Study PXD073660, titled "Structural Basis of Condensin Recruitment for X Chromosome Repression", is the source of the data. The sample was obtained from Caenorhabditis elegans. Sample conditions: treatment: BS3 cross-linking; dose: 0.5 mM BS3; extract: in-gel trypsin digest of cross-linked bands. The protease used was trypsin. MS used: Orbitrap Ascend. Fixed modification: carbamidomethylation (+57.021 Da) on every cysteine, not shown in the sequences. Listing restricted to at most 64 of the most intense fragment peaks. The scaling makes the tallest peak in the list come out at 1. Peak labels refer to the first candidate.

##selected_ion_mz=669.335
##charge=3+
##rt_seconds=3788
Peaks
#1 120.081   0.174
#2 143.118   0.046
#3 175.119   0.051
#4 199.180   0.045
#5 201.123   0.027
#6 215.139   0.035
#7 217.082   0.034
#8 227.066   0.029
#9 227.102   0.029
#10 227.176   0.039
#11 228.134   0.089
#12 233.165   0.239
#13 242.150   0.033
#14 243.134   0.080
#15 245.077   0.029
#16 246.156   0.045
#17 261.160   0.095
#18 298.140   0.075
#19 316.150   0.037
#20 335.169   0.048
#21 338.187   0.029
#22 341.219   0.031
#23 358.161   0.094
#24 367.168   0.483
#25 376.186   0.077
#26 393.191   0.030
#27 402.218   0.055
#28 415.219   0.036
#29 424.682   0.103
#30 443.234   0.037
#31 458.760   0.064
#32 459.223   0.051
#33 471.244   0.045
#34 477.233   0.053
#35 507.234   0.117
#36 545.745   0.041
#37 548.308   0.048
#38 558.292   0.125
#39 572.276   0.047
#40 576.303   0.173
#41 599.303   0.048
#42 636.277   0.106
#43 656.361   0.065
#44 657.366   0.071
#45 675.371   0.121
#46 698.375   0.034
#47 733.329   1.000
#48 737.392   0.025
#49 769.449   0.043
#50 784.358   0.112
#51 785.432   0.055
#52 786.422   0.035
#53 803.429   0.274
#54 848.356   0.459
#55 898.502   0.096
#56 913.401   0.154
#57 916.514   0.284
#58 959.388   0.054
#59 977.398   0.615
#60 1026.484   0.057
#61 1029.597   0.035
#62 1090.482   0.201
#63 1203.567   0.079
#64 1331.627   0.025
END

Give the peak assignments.
| m/z | ion |
|---|---|
| 175.119 | y1 +R |
| 246.156 | y2 +A |
| 393.191 | y3 +M[+15.9949] |
| 507.234 | y4 +N |
| 636.277 | y5 +E |
| 733.329 | y6 +P |
| 367.168 | y6 2+ |
| 848.356 | y7 +D |
| 424.682 | y7 2+ |
| 977.398 | y8 +E |
| 1090.482 | y9 +L |
| 545.745 | y9 2+ |
| 1203.567 | y10 +L |
| 1331.627 | y11 +Q |
| 261.160 | b2 +FL |
| 376.186 | b3 +D |
| 477.233 | b4 +T |
| 576.303 | b5 +V |
| 675.371 | b6 +V |
| 803.429 | b7 +Q |
| 916.514 | b8 +L |
| 1029.597 | b9 +L |
| 443.234 | y4-CH4SO |
| 572.276 | y5-CH4SO |
| 335.169 | y6-CH4SO 2+ |
| 358.161 | y6-H2O 2+ |
| 784.358 | y7-CH4SO |
| 913.401 | y8-CH4SO |
| 959.388 | y8-H2O |
| 1026.484 | y9-CH4SO |
| 459.223 | b4-H2O |
| 558.292 | b5-H2O |
| 657.366 | b6-H2O |
| 898.502 | b8-H2O |
| 233.165 | a2 |
| 548.308 | a5 |
| 199.180 | int LL-CO |
| 201.123 | int TV |
| 215.139 | int LE-CO |
| 217.082 | int DT |
| 227.066 | int ED-H2O |
| 227.102 | int PE |
| 227.176 | int LL |
| 228.134 | int VQ |
| 242.150 | int QL |
| 243.134 | int LE |
| 245.077 | int ED |
| 298.140 | int DTV-H2O |
| 316.150 | int DTV |
| 341.219 | int VQL |
| 415.219 | int DTVV |
| 471.244 | int LLED |
| 120.081 | Imm-F |

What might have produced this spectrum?
FLDTVVQLLEDPENM[+15.9949]AR, very strong, 99%

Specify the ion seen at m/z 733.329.
m/z 733.329 is assigned as y6, that is, the last 6 residues (PENMAR), charge 1+.

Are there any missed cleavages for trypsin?
None were missed.

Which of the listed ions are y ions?
y1, y2, y3, y4, y5, y6, y7, y8, y9, y10 and y11.

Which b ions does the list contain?
b2, b3, b4, b5, b6, b7, b8 and b9.